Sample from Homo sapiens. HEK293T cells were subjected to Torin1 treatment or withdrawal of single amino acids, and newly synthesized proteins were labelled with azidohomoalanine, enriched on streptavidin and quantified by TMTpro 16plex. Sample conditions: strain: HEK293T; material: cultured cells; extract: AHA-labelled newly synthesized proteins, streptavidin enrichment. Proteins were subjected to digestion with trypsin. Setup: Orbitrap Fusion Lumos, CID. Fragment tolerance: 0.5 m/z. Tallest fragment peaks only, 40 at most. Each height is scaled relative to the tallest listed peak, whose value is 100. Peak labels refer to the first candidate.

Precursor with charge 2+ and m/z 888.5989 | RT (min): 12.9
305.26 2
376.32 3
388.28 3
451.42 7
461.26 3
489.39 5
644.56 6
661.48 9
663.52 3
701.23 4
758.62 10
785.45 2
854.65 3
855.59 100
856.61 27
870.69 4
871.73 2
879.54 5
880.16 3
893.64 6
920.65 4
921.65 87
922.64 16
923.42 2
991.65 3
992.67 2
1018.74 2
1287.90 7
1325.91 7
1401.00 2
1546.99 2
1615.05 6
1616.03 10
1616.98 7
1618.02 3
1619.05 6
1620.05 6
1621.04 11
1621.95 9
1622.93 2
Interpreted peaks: 451.42 = y1+ | 661.48 = y3+ | 758.62 = y4+ | 855.59 = y5+ | 1287.90 = y6+ | 1401.00 = y7+ | 701.23 = y7++ | 376.32 = b1+ | 489.39 = b2+ | 921.65 = b3+ | 1018.74 = b4+ | 1325.91 = b7+ | 663.52 = b7++ | 461.26 = a2+ | 893.64 = a3+ | 879.54 = prec-H2O++ | 856.61 = y5+ 13C | 922.64 = b3+ 13C
Peptide matches:
#1 (tmtpro)-ALK(tmtpro)PPPIK(tmtpro) | very high, 99%
Formula: C66[13C]21H149N13[15N]6O18
Calculated mass: 1775.1855 Da
Explained intensity: 75%
Backbone bonds with an ion: 6 of 7
From protein: X-ray repair cross-complementing protein 6 (XRCC6, P12956)
Position in protein: 280-287
Organism: Homo sapiens
Observed mass: 1775.183 Da